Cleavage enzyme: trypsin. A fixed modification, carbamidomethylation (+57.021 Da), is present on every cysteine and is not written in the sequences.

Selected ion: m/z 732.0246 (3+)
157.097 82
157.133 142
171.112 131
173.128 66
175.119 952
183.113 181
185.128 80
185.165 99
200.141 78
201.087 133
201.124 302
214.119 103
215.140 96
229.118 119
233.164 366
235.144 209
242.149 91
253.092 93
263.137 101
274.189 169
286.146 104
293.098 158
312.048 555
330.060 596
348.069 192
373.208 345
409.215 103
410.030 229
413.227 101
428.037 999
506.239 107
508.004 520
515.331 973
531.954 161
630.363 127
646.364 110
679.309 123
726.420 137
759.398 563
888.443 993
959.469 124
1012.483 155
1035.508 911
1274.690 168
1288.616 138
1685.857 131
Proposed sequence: GTLHDFLNNFFEEDLQVR
Chance of being right: 99%
Mods: none
Calculated monoisotopic mass: 2193.0491 Da
Precursor error: +1.3 ppm
Intensity explained: 47%
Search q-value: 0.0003
Matched peaks:
m/z 175.119: y1
m/z 274.189: y2
m/z 515.331: y4
m/z 630.363: y5
m/z 759.398: y6
m/z 888.443: y7
m/z 1035.508: y8
m/z 409.215: b4
m/z 1012.483: b9
m/z 506.239: b5-H2O
m/z 1288.616: b11-H2O
m/z 201.124: int. DL-CO
m/z 215.140: int. TL
m/z 229.118: int. DL
m/z 242.149: int. LQ
m/z 253.092: int. HD